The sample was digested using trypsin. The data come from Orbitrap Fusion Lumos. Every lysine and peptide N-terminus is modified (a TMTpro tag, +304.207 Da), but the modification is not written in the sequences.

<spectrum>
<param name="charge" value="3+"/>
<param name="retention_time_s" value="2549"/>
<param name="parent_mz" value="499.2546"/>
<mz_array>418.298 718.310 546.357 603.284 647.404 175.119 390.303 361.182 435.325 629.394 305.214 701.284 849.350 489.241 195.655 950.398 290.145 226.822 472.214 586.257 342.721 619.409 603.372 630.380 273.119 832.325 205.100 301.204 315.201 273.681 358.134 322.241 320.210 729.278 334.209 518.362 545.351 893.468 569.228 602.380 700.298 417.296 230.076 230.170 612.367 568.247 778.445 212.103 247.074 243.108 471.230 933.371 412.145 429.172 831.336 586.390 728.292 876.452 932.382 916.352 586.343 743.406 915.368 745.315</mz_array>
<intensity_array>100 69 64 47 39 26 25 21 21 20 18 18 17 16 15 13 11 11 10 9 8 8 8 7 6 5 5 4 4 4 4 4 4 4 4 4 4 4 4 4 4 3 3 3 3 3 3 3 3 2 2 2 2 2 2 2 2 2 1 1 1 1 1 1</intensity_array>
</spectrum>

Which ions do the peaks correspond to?
175.119,y1
230.076,int. DN
243.108,int. NQ
247.074,int. MD
273.119,y2-NH3
290.145,y2
305.214,tag ion
358.134,int. DNQ
361.182,y3
390.303,a1
418.298,b1
429.172,int. DNQA
471.230,y4-H2O
472.214,y4-NH3
489.241,y4
518.362,a2
546.357,b2
586.257,y5-NH3
603.284,y5
619.409,a3
629.394,b3-H2O
630.380,b3-NH3
647.404,b3
700.298,y6-H2O
701.284,y6-NH3
718.310,y6
778.445,b4
831.336,y7-H2O
832.325,y7-NH3
849.350,y7
876.452,b5-NH3
893.468,b5
932.382,y8-H2O
933.371,y8-NH3
950.398,y8

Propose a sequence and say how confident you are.
IQTMDNQADR - confident, 99%

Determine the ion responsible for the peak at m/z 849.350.
Peak m/z 849.350 -> y7: the last 7 residues (MDNQADR), charge 1+.